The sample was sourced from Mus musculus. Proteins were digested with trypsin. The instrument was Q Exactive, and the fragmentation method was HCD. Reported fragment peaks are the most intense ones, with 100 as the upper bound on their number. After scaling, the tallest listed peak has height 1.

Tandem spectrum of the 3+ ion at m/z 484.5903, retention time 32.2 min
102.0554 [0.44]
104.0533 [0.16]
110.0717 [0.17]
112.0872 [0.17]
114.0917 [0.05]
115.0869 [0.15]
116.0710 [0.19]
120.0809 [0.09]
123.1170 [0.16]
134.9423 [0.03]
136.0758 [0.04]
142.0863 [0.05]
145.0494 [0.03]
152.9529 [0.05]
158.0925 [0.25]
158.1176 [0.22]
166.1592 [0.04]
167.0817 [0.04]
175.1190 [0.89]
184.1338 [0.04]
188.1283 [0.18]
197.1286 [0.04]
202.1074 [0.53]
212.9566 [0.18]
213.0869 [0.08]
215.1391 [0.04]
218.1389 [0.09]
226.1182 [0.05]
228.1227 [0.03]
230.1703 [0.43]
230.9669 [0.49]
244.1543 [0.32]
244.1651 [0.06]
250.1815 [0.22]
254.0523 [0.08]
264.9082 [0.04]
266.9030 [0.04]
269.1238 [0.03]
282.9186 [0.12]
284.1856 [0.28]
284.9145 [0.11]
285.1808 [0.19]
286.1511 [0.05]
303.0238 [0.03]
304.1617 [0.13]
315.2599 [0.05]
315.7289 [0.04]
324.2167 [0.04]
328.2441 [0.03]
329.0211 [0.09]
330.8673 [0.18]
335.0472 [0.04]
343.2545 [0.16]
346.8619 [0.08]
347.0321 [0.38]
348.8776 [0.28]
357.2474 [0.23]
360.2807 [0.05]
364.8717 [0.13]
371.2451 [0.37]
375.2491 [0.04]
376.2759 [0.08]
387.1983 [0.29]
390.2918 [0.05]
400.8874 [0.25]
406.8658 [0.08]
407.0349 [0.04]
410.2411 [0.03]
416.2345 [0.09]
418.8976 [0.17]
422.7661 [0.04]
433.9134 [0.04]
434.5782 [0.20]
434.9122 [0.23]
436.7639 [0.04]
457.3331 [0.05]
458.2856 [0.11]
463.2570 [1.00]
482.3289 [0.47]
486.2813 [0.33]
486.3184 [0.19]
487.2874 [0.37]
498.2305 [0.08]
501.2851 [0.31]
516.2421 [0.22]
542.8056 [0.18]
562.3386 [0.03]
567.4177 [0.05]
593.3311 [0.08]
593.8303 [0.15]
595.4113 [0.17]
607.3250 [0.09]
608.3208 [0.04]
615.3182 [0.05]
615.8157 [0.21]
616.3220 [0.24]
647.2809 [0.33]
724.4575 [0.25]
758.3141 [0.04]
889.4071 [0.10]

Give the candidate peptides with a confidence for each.
[TMT6plex]-LRLEMEM[Oxidation]ER
Certainty: high, 98%

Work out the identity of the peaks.
102.0554 is imm E, 104.0533 is imm M, 112.0872 is imm R-17, 158.0925 is y1-17, 175.1190 is y1, 230.1703 is tag ion, 250.1815 is b2^2, 286.1511 is y2-18, 304.1617 is y2, 315.2599 is a1, 343.2545 is b1, 371.2451 is b4^2, 387.1983 is y3-64, 436.7639 is b5^2, 463.2570 is precursor-64^3, 482.3289 is b2-17, 501.2851 is b6^2, 516.2421 is y4-64, 595.4113 is b3-17, 647.2809 is y5-64, 724.4575 is b4-17, 889.4071 is y7-64

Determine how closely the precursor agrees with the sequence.
Using the theoretical m/z of 484.5898, one obtains an error of +1.1 ppm.

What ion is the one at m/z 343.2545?
The signal at m/z 343.2545 corresponds to b1, namely the first residue (L), charge 1+.

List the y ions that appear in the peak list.
y1 and y2.

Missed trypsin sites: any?
Cleavage was missed after R2, for a total of 1.